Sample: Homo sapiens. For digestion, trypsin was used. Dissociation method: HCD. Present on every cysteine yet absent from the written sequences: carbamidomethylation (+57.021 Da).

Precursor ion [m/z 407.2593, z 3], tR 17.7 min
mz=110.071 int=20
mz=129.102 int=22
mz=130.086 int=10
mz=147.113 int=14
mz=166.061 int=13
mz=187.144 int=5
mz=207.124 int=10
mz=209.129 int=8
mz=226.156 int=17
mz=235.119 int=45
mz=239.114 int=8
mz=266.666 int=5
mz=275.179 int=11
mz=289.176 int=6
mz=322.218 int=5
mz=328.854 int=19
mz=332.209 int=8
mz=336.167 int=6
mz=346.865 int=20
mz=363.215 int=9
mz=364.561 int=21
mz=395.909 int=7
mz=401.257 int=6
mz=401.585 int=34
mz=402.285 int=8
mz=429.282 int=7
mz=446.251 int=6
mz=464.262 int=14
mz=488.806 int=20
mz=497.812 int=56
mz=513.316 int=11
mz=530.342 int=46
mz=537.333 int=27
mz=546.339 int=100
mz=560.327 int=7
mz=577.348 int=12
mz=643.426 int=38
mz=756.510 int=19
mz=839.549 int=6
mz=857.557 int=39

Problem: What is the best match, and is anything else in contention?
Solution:
1. KPHTLLQRVK (confidence 99%)

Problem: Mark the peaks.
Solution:
* 110.071 = Imm-H
* 129.102 = y1-18
* 130.086 = y1-17
* 147.113 = y1
* 207.124 = internal-PH-28
* 209.129 = b2-17
* 226.156 = b2
* 235.119 = internal-PH
* 239.114 = internal-HT
* 289.176 = b5^2
* 322.218 = y5^2
* 332.209 = y8^3
* 336.167 = internal-PHT
* 363.215 = b3
* 364.561 = y9^3
* 401.257 = precursor-18^3
* 401.585 = precursor-17^3
* 402.285 = y3
* 429.282 = y7^2
* 446.251 = b4-18
* 464.262 = b4
* 488.806 = y8-18^2
* 497.812 = y8^2
* 513.316 = y4-17
* 530.342 = y4
* 537.333 = b9^2
* 546.339 = y9^2
* 577.348 = b5
* 643.426 = y5
* 756.510 = y6
* 839.549 = y7-18
* 857.557 = y7